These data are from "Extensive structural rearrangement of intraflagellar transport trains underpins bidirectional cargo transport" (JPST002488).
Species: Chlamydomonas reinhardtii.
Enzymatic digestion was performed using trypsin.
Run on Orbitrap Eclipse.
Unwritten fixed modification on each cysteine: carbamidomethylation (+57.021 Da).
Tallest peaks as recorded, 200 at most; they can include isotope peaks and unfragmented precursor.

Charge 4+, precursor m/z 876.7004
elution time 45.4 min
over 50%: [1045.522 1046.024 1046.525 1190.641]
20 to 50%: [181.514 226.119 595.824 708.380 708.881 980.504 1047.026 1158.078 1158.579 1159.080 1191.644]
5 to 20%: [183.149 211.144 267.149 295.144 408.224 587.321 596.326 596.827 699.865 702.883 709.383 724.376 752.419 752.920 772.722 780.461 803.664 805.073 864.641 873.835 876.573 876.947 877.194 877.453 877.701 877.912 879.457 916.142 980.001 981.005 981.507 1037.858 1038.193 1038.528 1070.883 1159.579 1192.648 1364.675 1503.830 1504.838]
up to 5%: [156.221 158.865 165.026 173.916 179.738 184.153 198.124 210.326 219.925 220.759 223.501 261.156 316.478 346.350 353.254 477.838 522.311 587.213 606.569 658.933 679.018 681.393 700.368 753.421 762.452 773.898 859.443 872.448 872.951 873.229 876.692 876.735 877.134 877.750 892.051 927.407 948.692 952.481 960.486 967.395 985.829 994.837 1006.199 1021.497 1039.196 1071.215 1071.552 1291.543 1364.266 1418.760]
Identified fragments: 183.149 a2; 184.153 a2 M+1; 211.144 b2; 261.156 y3; 408.224 y4; 595.824 y11++; 596.326 y11++ M+1; 596.827 y11++ M+2; 681.393 b7; 699.865 y13-NH3++; 700.368 y13-NH3++ M+1; 702.883 b14++; 708.380 y13++; 708.881 y13++ M+1; 709.383 y13++ M+2; 752.419 b15++; 752.920 b15++ M+1; 753.421 b15++ M+2; 762.452 b8-H2O; 773.898 y14++; 780.461 b8; 872.448 prec-NH3++++; 879.457 y8; 980.504 y9; 981.507 y9 M+1; 1190.641 y11; 1191.644 y11 M+1; 1192.648 y11 M+2; 1503.830 b15; 1504.838 b15 M+1
Plausible peptides: {"PIAVGDKVPAATFHVPDANGMPQPLTTEQLFGGK": "90%"}
Formula: C158H247N41O47S
Explained intensity: 34%
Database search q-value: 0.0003
Protein match: Glutaredoxin-dependent peroxiredoxin (CHLRE_10g449550v5, A8HZQ4)
Residues: 2-35
Observed mass: 3502.772 Da